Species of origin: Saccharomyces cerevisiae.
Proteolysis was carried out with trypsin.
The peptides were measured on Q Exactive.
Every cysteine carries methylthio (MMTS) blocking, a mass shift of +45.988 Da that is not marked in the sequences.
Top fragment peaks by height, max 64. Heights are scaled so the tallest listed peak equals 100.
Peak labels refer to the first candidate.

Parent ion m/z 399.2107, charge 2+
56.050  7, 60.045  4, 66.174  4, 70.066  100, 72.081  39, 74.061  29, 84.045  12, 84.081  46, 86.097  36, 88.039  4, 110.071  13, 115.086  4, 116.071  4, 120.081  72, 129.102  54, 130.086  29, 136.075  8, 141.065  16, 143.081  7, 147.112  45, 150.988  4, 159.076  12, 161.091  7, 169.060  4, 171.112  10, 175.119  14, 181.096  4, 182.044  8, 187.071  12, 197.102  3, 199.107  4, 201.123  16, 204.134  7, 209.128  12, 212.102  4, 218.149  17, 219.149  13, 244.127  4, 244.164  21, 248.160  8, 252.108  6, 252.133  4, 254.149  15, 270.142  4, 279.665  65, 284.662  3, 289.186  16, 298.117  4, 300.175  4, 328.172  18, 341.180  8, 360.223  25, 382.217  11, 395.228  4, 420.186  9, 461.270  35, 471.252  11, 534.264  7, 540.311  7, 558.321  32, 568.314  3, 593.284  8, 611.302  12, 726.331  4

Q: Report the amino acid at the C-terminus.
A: K = lysine.

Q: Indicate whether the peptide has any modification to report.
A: Yes. On the peptide: cyclisation to pyroglutamate on the N-terminus.

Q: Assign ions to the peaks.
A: [(147.112, "y1"), (218.149, "y2"), (289.186, "y3"), (360.223, "y4"), (461.270, "y5"), (558.321, "y6"), (279.665, "y6^2+"), (169.060, "b2"), (129.102, "y1-H2O"), (130.086, "y1-NH3"), (201.123, "y2-NH3"), (540.311, "y6-H2O"), (420.186, "b5-H2O"), (84.045, "a1"), (141.065, "a2"), (212.102, "a3"), (115.086, "int(AA-CO)"), (143.081, "int(AA)"), (171.112, "int(PT-CO)"), (181.096, "int(PT-H2O)"), (199.107, "int(PT)"), (244.127, "int(TAA)"), (252.133, "int(APT-H2O)"), (270.142, "int(APT)"), (341.180, "int(APTA)"), (70.066, "Imm-P"), (74.061, "Imm-T"), (84.081, "Imm-K-NH3")]

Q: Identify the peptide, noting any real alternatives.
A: {"[Gln->pyro-Glu]-QGAPTAAAK": "99%"}